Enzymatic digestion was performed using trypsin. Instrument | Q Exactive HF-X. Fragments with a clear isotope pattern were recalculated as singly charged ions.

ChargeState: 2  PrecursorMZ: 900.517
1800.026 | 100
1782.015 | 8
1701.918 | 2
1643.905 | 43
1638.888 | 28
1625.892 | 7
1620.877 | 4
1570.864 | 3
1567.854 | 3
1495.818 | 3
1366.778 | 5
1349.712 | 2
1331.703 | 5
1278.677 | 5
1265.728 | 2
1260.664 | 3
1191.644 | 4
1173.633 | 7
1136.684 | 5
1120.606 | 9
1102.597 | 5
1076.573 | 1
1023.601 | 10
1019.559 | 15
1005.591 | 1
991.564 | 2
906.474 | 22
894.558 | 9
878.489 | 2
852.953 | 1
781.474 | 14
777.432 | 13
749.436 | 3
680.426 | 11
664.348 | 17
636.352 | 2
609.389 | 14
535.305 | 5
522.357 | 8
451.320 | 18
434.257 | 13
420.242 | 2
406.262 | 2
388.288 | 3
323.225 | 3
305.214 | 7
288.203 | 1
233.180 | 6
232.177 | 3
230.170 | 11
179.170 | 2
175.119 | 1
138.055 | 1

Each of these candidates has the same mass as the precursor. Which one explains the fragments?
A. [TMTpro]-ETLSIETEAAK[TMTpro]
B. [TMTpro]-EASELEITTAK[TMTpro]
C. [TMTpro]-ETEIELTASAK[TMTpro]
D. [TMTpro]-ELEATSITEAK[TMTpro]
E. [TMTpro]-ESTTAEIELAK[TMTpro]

Chosen: C ([TMTpro]-ETEIELTASAK[TMTpro]). For the b and y ions, the match counts are 8 for A, 7 for B, 20 for C, 6 for D and 6 for E.

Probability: 0.99
Fragment matches:
* 451.320 = y_1
* 522.357 = y_2
* 609.389 = y_3
* 680.426 = y_4
* 781.474 = y_5
* 894.558 = y_6
* 1023.601 = y_7
* 1136.684 = y_8
* 1265.728 = y_9
* 1366.778 = y_10
* 434.257 = b_1
* 535.305 = b_2
* 664.348 = b_3
* 777.432 = b_4
* 906.474 = b_5
* 1019.559 = b_6
* 1120.606 = b_7
* 1191.644 = b_8
* 1278.677 = b_9
* 1349.712 = b_10
* 1005.591 = y_7-H2O
* 1102.597 = b_7-H2O
* 1173.633 = b_8-H2O
* 1260.664 = b_9-H2O
* 1331.703 = b_10-H2O
* 406.262 = a_1
* 636.352 = a_3
* 749.436 = a_4
* 991.564 = a_6
* 1800.026 = precursor
* 305.214 = intact tag